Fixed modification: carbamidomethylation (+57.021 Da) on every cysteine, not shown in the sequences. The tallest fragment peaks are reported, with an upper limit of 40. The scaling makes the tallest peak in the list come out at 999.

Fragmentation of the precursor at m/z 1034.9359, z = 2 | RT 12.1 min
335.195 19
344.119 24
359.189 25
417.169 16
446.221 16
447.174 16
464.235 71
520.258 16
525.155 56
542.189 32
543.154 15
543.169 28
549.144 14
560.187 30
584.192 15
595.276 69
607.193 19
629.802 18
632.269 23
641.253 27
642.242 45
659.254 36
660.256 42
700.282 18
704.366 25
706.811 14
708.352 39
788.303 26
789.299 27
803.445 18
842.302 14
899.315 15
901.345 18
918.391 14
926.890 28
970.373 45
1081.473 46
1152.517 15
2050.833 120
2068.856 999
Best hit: ESNNDVEEAGDNSLMESTK
Assignment confidence: confident
Modifications: none
Chemical formula: C80H129N23O39S
Calculated monoisotopic mass: 2067.8539 Da
Error: +1.6 ppm
Matched intensity: 77%
Backbone bonds with an ion: 10 of 18
Protein's organism: Saccharomyces cerevisiae
Precursor neutral mass: 2067.857 Da
Residues the ladder does not order: E1-S2, N3-D5, G10-S13, S17-K19
Annotated peaks:
335.20  y3
344.12  NND internal
446.22  y4-H2O
464.24  y4
542.19  b5-H2O
543.17  b5-NH3
560.19  b5
595.28  y5
632.27  y12-H2O 2+
641.25  b6-H2O
642.24  b6-NH3
659.25  b6
708.35  y6
788.30  b7
899.32  b8-H2O
918.39  y17-NH3 2+
926.89  y17 2+
970.37  b9-H2O
1081.47  y10
1152.52  y11
2068.86  prec

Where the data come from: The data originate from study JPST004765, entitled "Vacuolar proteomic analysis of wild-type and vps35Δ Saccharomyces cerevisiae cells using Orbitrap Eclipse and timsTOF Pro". The origin of the sample is Saccharomyces cerevisiae. Label-free proteomics of vacuoles isolated from wild-type and vps35Δ (retromer-deficient) Saccharomyces cerevisiae BY4741 cells harvested at stationary phase. The aim is to identify retromer cargoes that accumulate on vacuoles when retromer fails and that promote vacuolar membrane curvature linked to lipid droplet degradation. Sample conditions: strain: BY4741; material: isolated vacuoles; genotype: vps35 deletion; time: stationary phase. The peptides come from proteins digested with trypsin.